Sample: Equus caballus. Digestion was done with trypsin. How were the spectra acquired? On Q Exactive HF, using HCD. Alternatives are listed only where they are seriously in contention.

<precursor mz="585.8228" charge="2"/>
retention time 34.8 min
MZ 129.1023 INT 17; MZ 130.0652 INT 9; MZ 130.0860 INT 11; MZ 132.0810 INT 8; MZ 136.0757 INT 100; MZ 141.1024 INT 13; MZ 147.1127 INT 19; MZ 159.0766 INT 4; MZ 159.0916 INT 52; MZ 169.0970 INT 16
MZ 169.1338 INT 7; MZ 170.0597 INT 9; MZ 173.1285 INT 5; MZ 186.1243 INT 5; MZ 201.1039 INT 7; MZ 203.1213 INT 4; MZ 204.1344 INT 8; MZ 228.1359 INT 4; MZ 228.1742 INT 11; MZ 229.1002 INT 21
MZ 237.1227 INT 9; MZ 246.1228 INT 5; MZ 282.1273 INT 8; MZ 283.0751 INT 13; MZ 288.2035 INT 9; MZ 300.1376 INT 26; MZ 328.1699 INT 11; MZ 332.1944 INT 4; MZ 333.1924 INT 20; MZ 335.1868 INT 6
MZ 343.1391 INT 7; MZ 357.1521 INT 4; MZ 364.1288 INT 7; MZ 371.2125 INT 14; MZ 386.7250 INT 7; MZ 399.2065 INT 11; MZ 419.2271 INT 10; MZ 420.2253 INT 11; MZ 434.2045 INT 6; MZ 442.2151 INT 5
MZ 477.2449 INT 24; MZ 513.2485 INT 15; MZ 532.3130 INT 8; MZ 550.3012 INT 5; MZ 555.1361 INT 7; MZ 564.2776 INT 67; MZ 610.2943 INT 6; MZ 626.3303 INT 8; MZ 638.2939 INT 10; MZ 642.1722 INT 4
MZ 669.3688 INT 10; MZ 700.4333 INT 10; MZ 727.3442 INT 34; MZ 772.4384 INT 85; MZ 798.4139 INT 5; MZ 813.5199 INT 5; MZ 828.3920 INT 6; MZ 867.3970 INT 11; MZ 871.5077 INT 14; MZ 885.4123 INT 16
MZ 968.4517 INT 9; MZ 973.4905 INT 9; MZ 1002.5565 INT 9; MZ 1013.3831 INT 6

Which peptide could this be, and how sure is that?
APMVPAC[Carbamidomethyl]LALK (99%)

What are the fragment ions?
y1-H2O at 129.1023; y1-NH3 at 130.0860; a2 at 141.1024; y1 at 147.1127; b2 at 169.0970; b3-H2O at 282.1273; b3 at 300.1376; internal-PMV at 328.1699; a4 at 371.2125; y7 2+ at 386.7250; b4 at 399.2065; internal-PAC[Carbamidomethyl]L at 442.2151; internal-PAC[Carbamidomethyl]LA at 513.2485; y10 2+ at 550.3012; internal-PAC[Carbamidomethyl]LAL at 626.3303; y7 at 772.4384; y8 at 871.5077; y9 at 1002.5565

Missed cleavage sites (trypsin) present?
No missed cleavages.